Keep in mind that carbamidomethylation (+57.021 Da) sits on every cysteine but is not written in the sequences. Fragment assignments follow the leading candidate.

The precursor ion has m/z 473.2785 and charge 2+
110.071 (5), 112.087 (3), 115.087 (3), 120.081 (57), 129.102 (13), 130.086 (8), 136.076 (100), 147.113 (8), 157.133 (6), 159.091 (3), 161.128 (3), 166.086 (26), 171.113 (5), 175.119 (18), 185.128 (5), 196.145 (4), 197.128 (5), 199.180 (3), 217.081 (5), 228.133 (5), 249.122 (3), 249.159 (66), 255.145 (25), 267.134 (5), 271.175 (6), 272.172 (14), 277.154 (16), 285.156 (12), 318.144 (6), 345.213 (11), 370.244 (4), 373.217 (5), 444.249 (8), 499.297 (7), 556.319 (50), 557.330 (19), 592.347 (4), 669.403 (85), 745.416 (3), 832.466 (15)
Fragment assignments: y1 = 175.119; y2 = 272.172; y4 = 499.297; y5 = 556.319; y6 = 669.403; y7 = 832.466; b2 = 277.154; y2-NH3 = 255.145; a2 = 249.159; LG internal = 171.113; NL internal = 228.133; LGN internal = 285.156; immonium R-NH3 = 112.087; immonium Y = 136.076
Top candidate: LYLGNLPR (very high, 99%)
Mods: none | Chemical formula: C44H72N12O11 | Calculated mass: 944.5444 Da | Bond coverage: 6 of 7 | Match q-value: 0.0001 | Protein match: Pre-mRNA splicing factor (NCU07069, Q7S6F4) | Position in protein: 9-16 | Species: Neurospora crassa | Precursor neutral mass: 944.542 Da

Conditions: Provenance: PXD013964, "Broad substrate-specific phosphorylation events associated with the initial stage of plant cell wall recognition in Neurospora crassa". Species of origin: Neurospora crassa. Protease used: trypsin. Measured on Q Exactive.